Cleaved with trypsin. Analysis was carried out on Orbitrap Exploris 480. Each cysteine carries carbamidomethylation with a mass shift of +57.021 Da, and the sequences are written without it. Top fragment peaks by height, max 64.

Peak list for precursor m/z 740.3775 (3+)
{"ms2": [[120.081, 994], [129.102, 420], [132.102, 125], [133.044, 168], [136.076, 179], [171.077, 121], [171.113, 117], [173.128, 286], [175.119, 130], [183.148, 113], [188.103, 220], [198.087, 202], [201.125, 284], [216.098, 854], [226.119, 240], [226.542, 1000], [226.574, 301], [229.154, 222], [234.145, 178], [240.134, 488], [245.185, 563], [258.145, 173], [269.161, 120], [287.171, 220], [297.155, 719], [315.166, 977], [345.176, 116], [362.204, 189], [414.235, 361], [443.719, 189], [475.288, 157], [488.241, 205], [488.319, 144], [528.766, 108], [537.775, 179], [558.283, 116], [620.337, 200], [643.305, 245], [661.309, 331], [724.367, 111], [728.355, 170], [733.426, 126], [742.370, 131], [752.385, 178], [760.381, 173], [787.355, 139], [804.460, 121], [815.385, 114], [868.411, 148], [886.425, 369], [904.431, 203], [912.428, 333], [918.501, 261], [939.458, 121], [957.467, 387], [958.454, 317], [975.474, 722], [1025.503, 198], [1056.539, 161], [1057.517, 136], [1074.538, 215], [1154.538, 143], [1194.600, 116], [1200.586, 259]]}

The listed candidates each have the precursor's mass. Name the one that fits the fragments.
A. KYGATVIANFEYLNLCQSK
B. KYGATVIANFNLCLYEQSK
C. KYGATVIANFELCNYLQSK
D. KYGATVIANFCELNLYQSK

Which one? C, KYGATVIANFELCNYLQSK.

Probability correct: 0.99
Labelled peaks: 234.145 (y2) | 362.204 (y3) | 475.288 (y4) | 752.385 (y6) | 912.428 (y7) | 1025.503 (y8) | 1154.538 (y9) | 620.337 (b6) | 733.426 (b7) | 804.460 (b8) | 918.501 (b9) | 1194.600 (b11) | 129.102 (y1-H2O) | 345.176 (y3-NH3) | 120.081 (imm(F)) | 133.044 (imm(C(cam))) | 136.076 (imm(Y))